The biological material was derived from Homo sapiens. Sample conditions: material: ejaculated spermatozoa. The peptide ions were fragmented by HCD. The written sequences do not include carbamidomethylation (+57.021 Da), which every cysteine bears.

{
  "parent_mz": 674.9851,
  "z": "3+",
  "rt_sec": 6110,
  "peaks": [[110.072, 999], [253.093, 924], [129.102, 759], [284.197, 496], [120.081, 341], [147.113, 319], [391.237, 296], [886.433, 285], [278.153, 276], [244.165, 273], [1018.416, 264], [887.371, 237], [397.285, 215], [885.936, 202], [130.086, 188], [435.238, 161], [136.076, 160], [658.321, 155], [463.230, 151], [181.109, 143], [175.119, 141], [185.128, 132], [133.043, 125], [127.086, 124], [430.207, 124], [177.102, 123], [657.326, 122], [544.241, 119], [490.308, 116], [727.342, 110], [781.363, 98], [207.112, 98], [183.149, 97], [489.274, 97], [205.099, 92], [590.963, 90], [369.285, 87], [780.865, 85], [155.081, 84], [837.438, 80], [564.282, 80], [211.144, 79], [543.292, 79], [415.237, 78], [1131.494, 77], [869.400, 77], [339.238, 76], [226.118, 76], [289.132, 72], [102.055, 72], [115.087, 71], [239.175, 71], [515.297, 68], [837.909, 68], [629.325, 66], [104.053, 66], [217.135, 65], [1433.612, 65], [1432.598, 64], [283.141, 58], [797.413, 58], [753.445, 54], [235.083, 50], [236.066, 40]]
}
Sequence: HDPIKATEIMCYECKK
Estimated probability: 0.98
Not ruled out: -
PTMs: only the fixed ones
Chemical formula: C86H139N23O27S3
Error: -1.9 ppm
Species: Homo sapiens
Measured neutral mass: 2021.933 Da
Order not shown by the fragments: H1-D2, P3-I4, K5-E8, C14-K15
Peak assignments: imm(E) (102.055), imm(M) (104.053), imm(H) (110.072), y1-H2O (129.102), y1-NH3 (130.086), imm(C(cam)) (133.043), imm(Y) (136.076), y1 (147.113), b2-H2O (235.083), b2 (253.093), int(PIK) (339.238), y3 (435.238), b4 (463.230), y4 (564.282), y5 (727.342), y12++ (780.865), y12++ M+1 (781.363), y14++ (885.936), y14++ M+1 (886.433), y6 (887.371), y7 (1018.416), y8 (1131.494)